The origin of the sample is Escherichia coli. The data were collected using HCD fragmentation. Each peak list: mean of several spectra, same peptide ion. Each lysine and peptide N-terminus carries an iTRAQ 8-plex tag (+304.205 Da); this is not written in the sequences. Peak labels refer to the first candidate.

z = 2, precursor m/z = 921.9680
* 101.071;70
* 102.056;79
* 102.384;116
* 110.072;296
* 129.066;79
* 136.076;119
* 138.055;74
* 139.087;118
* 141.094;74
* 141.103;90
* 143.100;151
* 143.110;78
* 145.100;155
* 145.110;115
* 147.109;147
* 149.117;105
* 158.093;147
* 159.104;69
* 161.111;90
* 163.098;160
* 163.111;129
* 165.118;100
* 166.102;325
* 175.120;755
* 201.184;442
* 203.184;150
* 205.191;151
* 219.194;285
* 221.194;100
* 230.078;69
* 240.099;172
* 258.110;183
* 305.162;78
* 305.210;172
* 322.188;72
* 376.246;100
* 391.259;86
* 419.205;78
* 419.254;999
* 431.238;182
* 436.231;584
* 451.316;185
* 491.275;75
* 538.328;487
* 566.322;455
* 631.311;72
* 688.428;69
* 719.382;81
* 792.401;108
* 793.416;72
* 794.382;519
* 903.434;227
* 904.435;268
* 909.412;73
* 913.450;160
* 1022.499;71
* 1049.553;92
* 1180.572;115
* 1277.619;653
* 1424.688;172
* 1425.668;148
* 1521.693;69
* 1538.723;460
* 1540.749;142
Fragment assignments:
m/z 101.071: immonium Q
m/z 102.056: immonium E
m/z 136.076: immonium Y
m/z 158.093: y1-17
m/z 175.120: y1
m/z 240.099: int EQ-18
m/z 258.110: int EQ
m/z 305.210: cleaved tag
m/z 391.259: a1
m/z 419.254: b1
m/z 431.238: y3
m/z 538.328: a2
m/z 566.322: b2
m/z 631.311: y5
m/z 794.382: y6
m/z 909.412: y7
m/z 913.450: prec-17(2+)
m/z 1022.499: y8
m/z 1049.553: b7
m/z 1180.572: y10
m/z 1277.619: y11
m/z 1424.688: y12
m/z 1425.668: y12 M+1
m/z 1540.749: b11
Plausible peptides:
1) NFPGTLDYAEQQR (confident, 99%)
Source protein: Exodeoxyribonuclease I (sbcB, P04995)
Residues: 414-426
Organism: Escherichia coli
Residues the ladder does not order: G4-T5, A9-E10